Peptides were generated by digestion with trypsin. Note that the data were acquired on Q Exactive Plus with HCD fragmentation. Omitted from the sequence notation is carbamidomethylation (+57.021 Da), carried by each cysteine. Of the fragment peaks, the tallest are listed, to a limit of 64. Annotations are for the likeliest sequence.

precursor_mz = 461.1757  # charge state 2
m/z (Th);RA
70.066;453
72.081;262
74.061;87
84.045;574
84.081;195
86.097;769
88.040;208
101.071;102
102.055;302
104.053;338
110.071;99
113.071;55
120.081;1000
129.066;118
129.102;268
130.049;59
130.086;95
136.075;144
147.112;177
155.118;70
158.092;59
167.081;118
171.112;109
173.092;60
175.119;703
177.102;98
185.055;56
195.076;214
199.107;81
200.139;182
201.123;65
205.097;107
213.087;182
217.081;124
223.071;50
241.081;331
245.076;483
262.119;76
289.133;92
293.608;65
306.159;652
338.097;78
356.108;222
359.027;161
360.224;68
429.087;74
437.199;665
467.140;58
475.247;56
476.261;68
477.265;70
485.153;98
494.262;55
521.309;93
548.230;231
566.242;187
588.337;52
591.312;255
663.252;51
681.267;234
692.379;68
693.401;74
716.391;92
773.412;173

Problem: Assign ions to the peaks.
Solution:
ion	m/z
a1	84.045
immonium D	88.040
immonium Q	101.071
immonium E	102.055
immonium M	104.053
y1-NH3	158.092
y1	175.119
a2	213.087
b2-H2O	223.071
b2	241.081
y2-NH3	289.133
y2	306.159
b3-H2O	338.097
b3	356.108
y3	437.199
b4-H2O	467.140
b4	485.153
y4-H2O	548.230
y4	566.242
y5-H2O	663.252
y5	681.267

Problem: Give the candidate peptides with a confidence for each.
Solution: {"[-17.0265]-QEDEMMR": "99%"}

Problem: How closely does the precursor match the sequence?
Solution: The mass error is 0.0 ppm, as the calculated m/z is 461.1757.

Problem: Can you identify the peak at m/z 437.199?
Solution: The signal at m/z 437.199 is annotated y3: the last 3 residues (MMR), charge 1+.

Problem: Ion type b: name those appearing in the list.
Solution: b2, b3 and b4.